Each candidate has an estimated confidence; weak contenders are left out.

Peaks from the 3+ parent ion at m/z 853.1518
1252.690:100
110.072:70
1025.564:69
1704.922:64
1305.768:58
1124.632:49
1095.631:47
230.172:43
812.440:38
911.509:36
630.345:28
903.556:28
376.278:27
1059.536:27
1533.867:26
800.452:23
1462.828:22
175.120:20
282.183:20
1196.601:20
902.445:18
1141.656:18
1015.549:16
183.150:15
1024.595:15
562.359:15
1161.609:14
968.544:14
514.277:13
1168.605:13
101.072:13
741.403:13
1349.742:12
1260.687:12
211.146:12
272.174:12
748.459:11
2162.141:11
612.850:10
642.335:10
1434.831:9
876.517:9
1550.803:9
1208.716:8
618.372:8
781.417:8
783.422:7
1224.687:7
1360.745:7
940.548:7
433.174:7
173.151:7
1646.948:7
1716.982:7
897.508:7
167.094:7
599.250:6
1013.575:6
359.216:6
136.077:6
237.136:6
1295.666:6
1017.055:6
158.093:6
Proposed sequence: (tmt)-REDVAPAGVQPLAIVAVQGPNAR
Confidence: very strong, 99%
Formula: C109[13C]4H190N33[15N]O33; Calculated mass: 2556.4339 Da; Matched intensity: 60%; Precursor neutral mass: 2556.434 Da; Order not shown by the fragments: R1-D3, V4-A5, G19-A22
Ion assignments: 175.12 y1; 514.28 y5; 642.34 y6; 741.40 y7; 812.44 y8; 911.51 y9; 1024.60 y10; 1095.63 y11; 1208.72 y12; 1305.77 y13; 630.35 b3; 800.45 b5; 897.51 b6; 968.54 b7; 1025.56 b8; 1124.63 b9; 1252.69 b10; 1349.74 b11; 1462.83 b12; 1533.87 b13; 1646.95 b14; 158.09 y1-NH3; 783.42 b5-NH3; 940.55 a7; 1224.69 a10; 1434.83 a12; 183.15 internal PL-CO; 211.15 internal PL; 282.18 internal PLA; 101.07 Imm-Q; 230.17 whole tag

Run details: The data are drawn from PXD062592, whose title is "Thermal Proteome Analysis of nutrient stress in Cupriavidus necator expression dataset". Sample organism: Cupriavidus necator H16. The sample: strain: H16; material: cells. The enzyme used for digestion was trypsin. MS used: Q Exactive. Note that fragments of known charge are reported as if singly charged.